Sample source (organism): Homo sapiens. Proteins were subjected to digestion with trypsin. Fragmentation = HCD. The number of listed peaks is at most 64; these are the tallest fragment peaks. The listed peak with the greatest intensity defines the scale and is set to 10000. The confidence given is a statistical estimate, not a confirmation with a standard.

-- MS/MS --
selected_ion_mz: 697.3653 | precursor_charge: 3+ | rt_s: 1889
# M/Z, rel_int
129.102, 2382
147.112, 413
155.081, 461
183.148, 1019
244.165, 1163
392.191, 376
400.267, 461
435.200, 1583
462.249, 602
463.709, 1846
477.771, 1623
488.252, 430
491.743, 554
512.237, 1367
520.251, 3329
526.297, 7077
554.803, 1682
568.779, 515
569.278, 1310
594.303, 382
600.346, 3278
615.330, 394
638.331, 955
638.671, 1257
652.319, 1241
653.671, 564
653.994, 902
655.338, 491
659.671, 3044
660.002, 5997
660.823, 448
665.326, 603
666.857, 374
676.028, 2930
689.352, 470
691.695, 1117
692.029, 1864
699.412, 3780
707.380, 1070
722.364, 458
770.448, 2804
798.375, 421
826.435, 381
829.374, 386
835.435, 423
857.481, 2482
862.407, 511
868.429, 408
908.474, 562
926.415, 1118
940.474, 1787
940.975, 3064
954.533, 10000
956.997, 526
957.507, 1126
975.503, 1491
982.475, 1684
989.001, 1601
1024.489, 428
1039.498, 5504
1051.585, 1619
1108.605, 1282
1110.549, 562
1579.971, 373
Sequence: LPGARPDAGM(ox)GPPSAVAERPK 0.99
Monoisotopic mass: 2089.0739 Da | Error: +0.1 ppm | Share of listed intensity explained: 79% | From protein: E3 ubiquitin-protein ligase Jade-2 (JADE2, Q9NQC1) | Residues: 720-740 | Species: Homo sapiens | Neutral mass: 2089.074 Da
Fragment assignments: 147.112 y1, 244.165 y2, 400.267 y3, 600.346 y5, 699.412 y6, 770.448 y7, 857.481 y8, 954.533 y9, 477.771 y9^2, 1051.585 y10, 526.297 y10^2, 1108.605 y11, 554.803 y11^2, 940.474 y19^2, 989.001 y20^2, 659.671 y20^3, 707.380 b7, 835.435 b9, 982.475 b10, 491.743 b10^2, 1039.498 b11, 520.251 b11^2, 568.779 b12^2, 660.823 b14^2, 129.102 y1-18, 908.474 y19-64^2, 956.997 y20-64^2, 975.503 b11-64, 183.148 a2, 676.028 precursor-64^3, 691.695 precursor-17^3, 155.081 int(PG), 660.002 y20^3 M+1, 692.029 precursor-17^3 M+1, 940.975 y19^2 M+1